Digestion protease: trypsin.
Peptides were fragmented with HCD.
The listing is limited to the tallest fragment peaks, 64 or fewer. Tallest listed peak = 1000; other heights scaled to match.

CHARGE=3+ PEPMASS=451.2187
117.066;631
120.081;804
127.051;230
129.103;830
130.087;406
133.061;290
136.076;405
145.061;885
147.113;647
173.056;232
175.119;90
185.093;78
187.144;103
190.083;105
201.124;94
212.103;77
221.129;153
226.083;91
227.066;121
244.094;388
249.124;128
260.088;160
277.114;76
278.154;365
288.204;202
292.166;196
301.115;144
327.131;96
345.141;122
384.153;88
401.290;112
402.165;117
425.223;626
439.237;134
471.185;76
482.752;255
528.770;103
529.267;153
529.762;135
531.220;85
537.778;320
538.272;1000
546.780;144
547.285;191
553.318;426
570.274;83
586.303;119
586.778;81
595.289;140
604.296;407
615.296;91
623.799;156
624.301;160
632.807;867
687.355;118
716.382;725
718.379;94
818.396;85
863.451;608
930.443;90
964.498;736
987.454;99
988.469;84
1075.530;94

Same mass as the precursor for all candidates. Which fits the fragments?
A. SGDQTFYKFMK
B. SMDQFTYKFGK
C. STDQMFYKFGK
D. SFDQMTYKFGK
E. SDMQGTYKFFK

A. Ion types: b and y; matched: 13 for A, 2 for B, 2 for C, 2 for D and 3 for E.

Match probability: 99%
Peak annotations: 538.272 is y8-17^2, 145.061 is b2, 632.807 is y10^2, 129.103 is y1-18, 120.081 is imm F, 964.498 is y7, 716.382 is y5, 147.113 is y1, 117.066 is a2, 425.223 is y3, 863.451 is y6, 553.318 is y4, 604.296 is y9^2, 130.087 is y1-17, 136.076 is imm Y, 244.094 is DQ internal, 278.154 is y2, 537.778 is y8-18^2, 482.752 is y7^2, 173.056 is GD internal, 127.051 is b2-18, 292.166 is YK internal, 547.285 is y8^2+i, 260.088 is b3, 624.301 is y10-18^2+i, 623.799 is y10-18^2, 221.129 is TF-28 internal, 546.780 is y8^2, 301.115 is GDQ internal, 595.289 is y9-18^2, 439.237 is FYK internal, 249.124 is TF internal, 345.141 is DQT internal, 586.303 is FYKF internal, 402.165 is GDQT internal, 327.131 is DQT-18 internal, 1075.530 is y8-17, 570.274 is YKFM internal, 471.185 is b5-18